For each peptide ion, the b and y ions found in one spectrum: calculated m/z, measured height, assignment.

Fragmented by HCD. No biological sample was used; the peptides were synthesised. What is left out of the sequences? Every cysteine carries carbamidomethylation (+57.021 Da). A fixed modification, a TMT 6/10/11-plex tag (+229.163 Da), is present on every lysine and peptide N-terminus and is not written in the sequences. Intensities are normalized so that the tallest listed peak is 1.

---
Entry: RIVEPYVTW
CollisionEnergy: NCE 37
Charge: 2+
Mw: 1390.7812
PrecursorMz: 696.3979
peakList:
- [205.097, 0.50, "y1+"]
- [306.145, 0.52, "y2+"]
- [364.237, 0.29, "b4++"]
- [386.271, 0.13, "b1+"]
- [412.763, 0.91, "b5++"]
- [494.295, 1.00, "b6++"]
- [499.355, 0.04, "b2+"]
- [543.829, 0.36, "b7++"]
- [594.353, 0.14, "b8++"]
- [598.424, 0.09, "b3+"]
- [665.329, 0.01, "y5+"]
- [727.466, 0.52, "b4+"]
- [824.519, 0.07, "b5+"]
- [987.582, 0.95, "b6+"]
- [1086.651, 0.24, "b7+"]
- [1187.699, 0.08, "b8+"]

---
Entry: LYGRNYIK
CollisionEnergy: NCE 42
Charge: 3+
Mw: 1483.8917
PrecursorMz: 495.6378
peakList:
- [343.254, 0.28, "b1+"]
- [360.224, 0.16, "b4++"]
- [376.276, 1.00, "y1+"]
- [417.245, 0.10, "b5++"]
- [489.360, 0.47, "y2+"]
- [490.298, 0.03, "y6++"]
- [498.777, 0.04, "b6++"]
- [506.318, 0.19, "b2+"]
- [555.319, 0.03, "b7++"]
- [563.339, 0.15, "b3+"]
- [571.830, 0.12, "y7++"]
- [652.423, 0.14, "y3+"]
- [766.466, 0.08, "y4+"]

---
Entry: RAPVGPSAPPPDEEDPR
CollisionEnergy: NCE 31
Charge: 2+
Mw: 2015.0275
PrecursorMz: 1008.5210
peakList:
- [175.119, 0.03, "y1+"]
- [272.172, 1.00, "y2+"]
- [386.271, 0.01, "b1+"]
- [645.284, 0.05, "y5+"]
- [872.939, 0.02, "b15++"]
- [965.573, 0.02, "b8+"]
- [1051.469, 0.02, "y9+"]
- [1371.758, 0.08, "b12+"]
- [1744.870, 0.34, "b15+"]

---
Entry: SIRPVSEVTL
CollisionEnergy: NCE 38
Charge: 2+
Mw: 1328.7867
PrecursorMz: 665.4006
peakList:
- [132.102, 0.08, "y1+"]
- [233.150, 0.36, "y2+"]
- [317.202, 0.06, "b1+"]
- [332.218, 0.01, "y3+"]
- [391.758, 0.04, "b5++"]
- [430.286, 0.04, "b2+"]
- [435.274, 0.06, "b6++"]
- [499.795, 1.00, "b7++"]
- [549.329, 0.40, "b8++"]
- [599.853, 0.40, "b9++"]
- [744.414, 0.02, "y7+"]
- [782.509, 0.02, "b5+"]
- [869.541, 0.01, "b6+"]
- [998.583, 0.24, "b7+"]
- [1013.599, 0.03, "y9+"]
- [1097.652, 0.08, "b8+"]
- [1198.699, 0.02, "b9+"]

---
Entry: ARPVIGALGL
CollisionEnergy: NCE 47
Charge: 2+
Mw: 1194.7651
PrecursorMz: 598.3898
peakList:
- [132.102, 0.57, "y1+"]
- [189.123, 0.55, "y2+"]
- [301.207, 0.22, "b1+"]
- [302.207, 0.05, "y3+"]
- [383.760, 0.09, "b5++"]
- [412.271, 1.00, "b6++"]
- [447.790, 0.47, "b7++"]
- [448.290, 0.15, "y9++"]
- [457.308, 0.28, "b2+"]
- [504.332, 0.11, "b8++"]
- [532.843, 0.04, "b9++"]
- [554.361, 0.04, "b3+"]
- [653.430, 0.12, "b4+"]
- [766.514, 0.05, "b5+"]
- [823.535, 0.58, "b6+"]
- [894.572, 0.32, "b7+"]
- [895.572, 0.13, "y9+"]